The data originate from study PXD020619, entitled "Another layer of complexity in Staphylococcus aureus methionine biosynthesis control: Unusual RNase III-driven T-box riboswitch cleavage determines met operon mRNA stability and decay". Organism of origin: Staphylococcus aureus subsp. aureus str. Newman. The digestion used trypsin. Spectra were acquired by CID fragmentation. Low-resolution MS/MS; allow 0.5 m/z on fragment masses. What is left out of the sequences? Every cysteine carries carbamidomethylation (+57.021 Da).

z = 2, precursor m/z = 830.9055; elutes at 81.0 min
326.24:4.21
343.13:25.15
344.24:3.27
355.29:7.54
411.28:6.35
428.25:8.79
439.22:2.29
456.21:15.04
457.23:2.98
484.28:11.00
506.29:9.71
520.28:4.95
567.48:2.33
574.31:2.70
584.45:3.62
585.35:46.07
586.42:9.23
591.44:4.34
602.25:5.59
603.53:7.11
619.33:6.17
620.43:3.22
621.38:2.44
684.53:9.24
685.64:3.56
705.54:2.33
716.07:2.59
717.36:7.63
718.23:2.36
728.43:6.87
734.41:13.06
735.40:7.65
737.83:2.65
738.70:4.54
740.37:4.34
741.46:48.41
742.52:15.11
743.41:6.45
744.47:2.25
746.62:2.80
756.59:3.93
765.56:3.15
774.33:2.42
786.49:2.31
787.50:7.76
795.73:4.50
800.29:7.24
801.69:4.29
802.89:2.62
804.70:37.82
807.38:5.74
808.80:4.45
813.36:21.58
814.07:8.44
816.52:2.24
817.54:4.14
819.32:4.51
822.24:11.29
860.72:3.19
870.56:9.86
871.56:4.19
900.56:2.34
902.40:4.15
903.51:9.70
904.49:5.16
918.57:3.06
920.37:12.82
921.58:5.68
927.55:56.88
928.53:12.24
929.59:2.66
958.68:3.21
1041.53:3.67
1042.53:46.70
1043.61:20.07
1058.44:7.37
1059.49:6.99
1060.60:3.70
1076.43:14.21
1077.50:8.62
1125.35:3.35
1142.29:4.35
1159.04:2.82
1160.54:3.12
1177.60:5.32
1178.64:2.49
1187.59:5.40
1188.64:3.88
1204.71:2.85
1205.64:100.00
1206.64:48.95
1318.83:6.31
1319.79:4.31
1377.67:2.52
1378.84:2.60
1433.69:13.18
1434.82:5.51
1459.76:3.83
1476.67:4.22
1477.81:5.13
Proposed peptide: INDIYDGEGVTEAVR(+10) (confidence 99%)
Formula: C64[13C]6H111N15[15N]4O27; Monoisotopic mass: 1659.7979 Da; Mass error: -0.9 ppm; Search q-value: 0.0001; Protein match: Phosphopentomutase (deoB, A6QDC3); Location: 241-255; Measured neutral mass: 1659.796 Da; Order not shown by the fragments: I1-N2
Fragment annotation: y3 at 355.29; y4 at 484.28; y5 at 585.35; y6 at 684.53; y7 at 741.46; y8 at 870.56; y9 at 927.55; y10 at 1042.53; y11 at 1205.64; y13 at 1433.69; b3 at 343.13; b4 at 456.21; b5 at 619.33; b6 at 734.41; b8 at 920.37; b10 at 1076.43; b11 at 1177.60; b13 at 1377.67; b14 at 1476.67; y11-H2O at 1187.59; b3-NH3 at 326.24; b4-NH3 at 439.22; b5-NH3 at 602.25; b8-H2O at 902.40; b8-NH3 at 903.51; b10-H2O at 1058.44; b11-NH3 at 1160.54; b14-NH3 at 1459.76; a4 at 428.25; prec-H2O²⁺ at 822.24; b4 isotope at 457.23; y5 isotope at 586.42; b5 isotope at 620.43; y6 isotope at 685.64; b6 isotope at 735.40; y7 isotope at 742.52; y8 isotope at 871.56; b8-NH3 isotope at 904.49; y9 isotope at 928.53; y10 isotope at 1043.61; b10 isotope at 1077.50; b11 isotope at 1178.64; y11 isotope at 1206.64; b13 isotope at 1378.84; y13 isotope at 1434.82